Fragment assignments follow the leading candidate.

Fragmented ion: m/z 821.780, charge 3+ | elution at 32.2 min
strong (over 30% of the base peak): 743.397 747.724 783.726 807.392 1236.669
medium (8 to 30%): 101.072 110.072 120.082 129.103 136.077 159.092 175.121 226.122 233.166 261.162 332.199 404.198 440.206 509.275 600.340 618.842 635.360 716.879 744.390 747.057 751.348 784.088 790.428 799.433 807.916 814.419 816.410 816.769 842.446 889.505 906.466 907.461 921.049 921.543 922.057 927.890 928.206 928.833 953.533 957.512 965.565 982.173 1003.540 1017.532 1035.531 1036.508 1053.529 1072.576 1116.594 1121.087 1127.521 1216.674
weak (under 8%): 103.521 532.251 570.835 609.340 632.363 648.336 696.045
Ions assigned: 175.121 = y1 +R, 807.392 = y7, 404.198 = y7 2+, 906.466 = y8 +V, 784.088 = y22 3+, 261.162 = b2 +IF, 332.199 = b3 +A, 1216.674 = b12, 743.397 = y7-CH4SO, 233.166 = a2, 120.082 = imm(F)
Rank 1: IFALTGKVNNTGLVEVPM(ox)GMSLR
Estimated confidence: weak
Not ruled out: IFALTGKVNNTGLVEVPMGM(ox)SLR (weak)
Protein match: NADH:ubiquinone reductase (H+-translocating) (DEACI_0615, A0A8S0WF70)
Position in protein: 410-432
Species: Acididesulfobacillus acetoxydans
Neutral mass: 2462.318 Da

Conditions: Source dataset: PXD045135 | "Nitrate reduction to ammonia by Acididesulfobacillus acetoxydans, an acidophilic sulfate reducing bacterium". The sample was taken from Acididesulfobacillus acetoxydans. Sample details: strain: DSM 29876; material: cells; medium: anoxic basal medium with glycerol and yeast extract; time: mid-exponential phase; treatment: sulfate as electron acceptor (20 mM sulfate). Proteolytic enzyme: trypsin. Instrument: Orbitrap Exploris 480, HCD.